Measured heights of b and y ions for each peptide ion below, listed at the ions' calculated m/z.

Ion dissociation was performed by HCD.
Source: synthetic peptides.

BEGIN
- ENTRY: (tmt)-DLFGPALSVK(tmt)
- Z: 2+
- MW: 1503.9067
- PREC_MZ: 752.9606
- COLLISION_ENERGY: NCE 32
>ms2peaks
* (345.20 88.0) <b1>
* (376.28 74.0) <y1>
* (422.28 1.0) <y6++>
* (458.28 89.0) <b2>
* (475.34 26.0) <y2>
* (524.32 1.0) <y8++>
* (562.38 59.0) <y3>
* (605.35 88.0) <b3>
* (662.37 64.0) <b4>
* (675.46 22.0) <y4>
* (746.50 9.0) <y5>
* (759.42 3.0) <b5>
* (830.46 30.0) <b6>
* (843.55 60.0) <y6>
* (900.57 100.0) <y7>
* (943.55 27.0) <b7>
* (1030.58 23.0) <b8>
* (1047.64 53.0) <y8>
* (1129.65 17.0) <b9>
* (1160.72 28.0) <y9>
END

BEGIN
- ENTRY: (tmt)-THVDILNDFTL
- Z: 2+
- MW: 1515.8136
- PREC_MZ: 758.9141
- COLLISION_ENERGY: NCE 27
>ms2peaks
* (233.15 10.0) <y2>
* (380.22 2.0) <y3>
* (398.23 11.0) <b5++>
* (454.77 8.0) <b6++>
* (468.28 2.0) <b2>
* (511.80 11.0) <b7++>
* (567.35 5.0) <b3>
* (569.31 100.0) <b8++>
* (609.29 1.0) <y5>
* (642.84 20.0) <b9++>
* (682.37 8.0) <b4>
* (693.37 18.0) <b10++>
* (722.37 1.0) <y6>
* (795.46 10.0) <b5>
* (908.54 10.0) <b6>
* (1022.58 4.0) <b7>
* (1137.61 6.0) <b8>
* (1284.68 3.0) <b9>
END

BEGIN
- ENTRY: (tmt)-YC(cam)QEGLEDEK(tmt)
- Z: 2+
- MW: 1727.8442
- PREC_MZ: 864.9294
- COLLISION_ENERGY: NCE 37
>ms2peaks
* (376.28 55.0) <y1>
* (393.23 54.0) <b1>
* (505.32 100.0) <y2>
* (553.26 38.0) <b2>
* (620.35 36.0) <y3>
* (681.32 29.0) <b3>
* (749.39 26.0) <y4>
* (810.37 45.0) <b4>
* (862.47 12.0) <y5>
* (867.39 35.0) <b5>
* (919.49 49.0) <y6>
* (980.47 23.0) <b6>
* (1048.54 21.0) <y7>
* (1109.51 25.0) <b7>
* (1176.59 9.0) <y8>
* (1224.54 60.0) <b8>
* (1336.63 23.0) <y9>
* (1353.58 16.0) <b9>
END

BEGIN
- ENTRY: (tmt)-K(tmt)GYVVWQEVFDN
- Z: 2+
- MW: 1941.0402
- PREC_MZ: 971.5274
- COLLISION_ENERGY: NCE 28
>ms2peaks
* (248.09 2.0) <y2>
* (395.16 4.0) <y3>
* (494.22 2.0) <y4>
* (587.43 4.0) <b1>
* (596.37 9.0) <b6++>
* (623.27 2.0) <y5>
* (660.40 20.0) <b7++>
* (724.92 82.0) <b8++>
* (751.33 2.0) <y6>
* (774.45 100.0) <b9++>
* (807.51 3.0) <b3>
* (847.99 31.0) <b10++>
* (905.50 53.0) <b11++>
* (906.58 9.0) <b4>
* (937.41 4.0) <y7>
* (1005.65 15.0) <b5>
* (1191.73 5.0) <b6>
* (1319.79 4.0) <b7>
* (1448.83 4.0) <b8>
* (1547.90 2.0) <b9>
END

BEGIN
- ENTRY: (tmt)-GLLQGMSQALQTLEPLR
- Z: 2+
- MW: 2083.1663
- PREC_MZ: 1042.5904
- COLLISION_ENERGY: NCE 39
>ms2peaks
* (175.12 28.0) <y1>
* (287.19 60.0) <b1>
* (385.26 88.0) <y3>
* (400.28 100.0) <b2>
* (513.36 67.0) <b3>
* (641.42 37.0) <b4>
* (698.44 33.0) <b5>
* (728.43 11.0) <y6>
* (829.48 29.0) <b6>
* (856.49 13.0) <y7>
* (916.51 11.0) <b7>
* (969.57 14.0) <y8>
* (1044.57 13.0) <b8>
* (1115.61 21.0) <b9>
* (1168.67 10.0) <y10>
* (1228.69 14.0) <b10>
* (1255.70 20.0) <y11>
* (1386.74 12.0) <y12>
* (1443.76 33.0) <y13>
* (1571.82 18.0) <y14>
END

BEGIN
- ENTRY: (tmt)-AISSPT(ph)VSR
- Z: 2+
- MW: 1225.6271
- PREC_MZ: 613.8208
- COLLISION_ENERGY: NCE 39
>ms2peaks
* (175.12 100.0) <y1>
* (262.15 21.0) <y2>
* (301.21 62.0) <b1>
* (361.22 15.0) <y3>
* (414.29 35.0) <b2>
* (501.32 30.0) <b3>
* (588.36 68.0) <b4>
END

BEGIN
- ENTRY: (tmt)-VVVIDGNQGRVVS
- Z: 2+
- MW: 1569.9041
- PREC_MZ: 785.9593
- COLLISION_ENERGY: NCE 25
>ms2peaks
* (329.24 34.0) <b1>
* (428.31 24.0) <b2>
* (517.31 4.0) <y5>
* (527.38 20.0) <b3>
* (634.37 13.0) <b10++>
* (640.46 14.0) <b4>
* (683.90 18.0) <b11++>
* (733.44 81.0) <b12++>
* (755.49 100.0) <b5>
* (816.43 96.0) <y8>
* (926.55 2.0) <b7>
* (931.46 10.0) <y9>
* (1044.54 14.0) <y10>
* (1143.61 13.0) <y11>
* (1242.68 17.0) <y12>
END

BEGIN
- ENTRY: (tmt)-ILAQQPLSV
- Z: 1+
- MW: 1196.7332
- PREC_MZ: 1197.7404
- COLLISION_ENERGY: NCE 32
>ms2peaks
* (205.12 3.0) <y2>
* (318.20 1.0) <y3>
* (343.25 41.0) <b1>
* (415.26 15.0) <y4>
* (456.34 46.0) <b2>
* (527.38 52.0) <b3>
* (543.31 3.0) <y5>
* (655.43 76.0) <b4>
* (783.49 100.0) <b5>
* (880.55 3.0) <b6>
* (993.63 11.0) <b7>
* (1080.66 7.0) <b8>
END

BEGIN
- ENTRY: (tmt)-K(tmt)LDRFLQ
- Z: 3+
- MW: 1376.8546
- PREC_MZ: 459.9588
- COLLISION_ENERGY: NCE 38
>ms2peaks
* (147.08 20.7) <y1>
* (260.16 5.2) <y2>
* (294.22 20.7) <b1++>
* (350.76 27.6) <b2++>
* (408.27 100.0) <b3++>
* (486.32 8.6) <b4++>
* (559.86 3.4) <b5++>
* (563.33 48.3) <y4>
* (616.40 5.2) <b6++>
* (678.36 6.9) <y5>
* (791.44 17.2) <y6>
END

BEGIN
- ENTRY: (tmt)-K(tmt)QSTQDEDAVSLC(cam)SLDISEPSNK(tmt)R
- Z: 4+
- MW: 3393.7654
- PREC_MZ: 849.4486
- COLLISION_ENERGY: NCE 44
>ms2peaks
* (175.12 12.0) <y1>
* (294.22 3.0) <b1++>
* (323.71 1.0) <y3++>
* (358.25 5.0) <b2++>
* (401.76 8.0) <b3++>
* (415.76 15.0) <y5++>
* (452.29 5.0) <b4++>
* (516.32 9.0) <b5++>
* (523.79 2.0) <y7++>
* (532.38 3.0) <y2>
* (573.83 44.0) <b6++>
* (580.34 10.0) <y8++>
* (587.43 9.0) <b1>
* (637.85 5.0) <y9++>
* (638.35 12.0) <b7++>
* (694.39 1.0) <y10++>
* (695.86 100.0) <b8++>
* (715.49 3.0) <b2>
* (731.38 33.0) <b9++>
* (733.45 1.0) <y4>
* (737.91 2.0) <y11++>
* (780.92 7.0) <b10++>
* (802.52 2.0) <b3>
* (817.92 2.0) <y12++>
* (824.43 5.0) <b11++>
* (830.50 25.0) <y5>
* (874.46 1.0) <y13++>
* (903.57 2.0) <b4>
* (959.55 2.0) <y6>
* (1031.62 2.0) <b5>
* (1046.58 12.0) <y7>
* (1118.56 3.0) <b16++>
* (1146.65 7.0) <b6>
* (1159.66 11.0) <y8>
* (1274.69 7.0) <y9>
* (1275.69 4.0) <b7>
* (1387.77 2.0) <y10>
* (1390.72 6.0) <b8>
* (1474.81 3.0) <y11>
* (1634.84 2.0) <y12>
END

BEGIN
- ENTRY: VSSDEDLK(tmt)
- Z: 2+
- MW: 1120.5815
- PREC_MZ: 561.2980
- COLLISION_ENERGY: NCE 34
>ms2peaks
* (187.11 22.0) <b2>
* (376.28 100.0) <y1>
* (389.17 6.0) <b4>
* (424.73 4.0) <y5++>
* (489.36 54.0) <y2>
* (511.76 5.0) <y7++>
* (604.39 53.0) <y3>
* (633.24 4.0) <b6>
* (733.43 26.0) <y4>
* (848.46 18.0) <y5>
* (935.49 25.0) <y6>
* (1022.52 9.0) <y7>
END

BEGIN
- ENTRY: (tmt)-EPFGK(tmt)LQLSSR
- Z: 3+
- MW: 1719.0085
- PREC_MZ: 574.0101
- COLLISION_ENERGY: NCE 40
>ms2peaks
* (175.12 28.0) <y1>
* (262.15 5.0) <y2>
* (349.18 7.0) <y3>
* (359.21 75.0) <b1>
* (456.27 6.0) <b2>
* (462.27 8.0) <y4>
* (509.31 36.0) <b5++>
* (530.84 1.0) <y7++>
* (559.35 11.0) <y8++>
* (565.85 23.0) <b6++>
* (590.33 7.0) <y5>
* (603.33 5.0) <b3>
* (629.88 28.0) <b7++>
* (632.88 6.0) <y9++>
* (660.36 2.0) <b4>
* (681.41 100.0) <y10++>
* (686.42 10.0) <b8++>
* (703.41 7.0) <y6>
* (729.94 6.0) <b9++>
* (773.46 9.0) <b10++>
* (1117.69 2.0) <y8>
* (1264.76 1.0) <y9>
* (1361.81 1.0) <y10>
END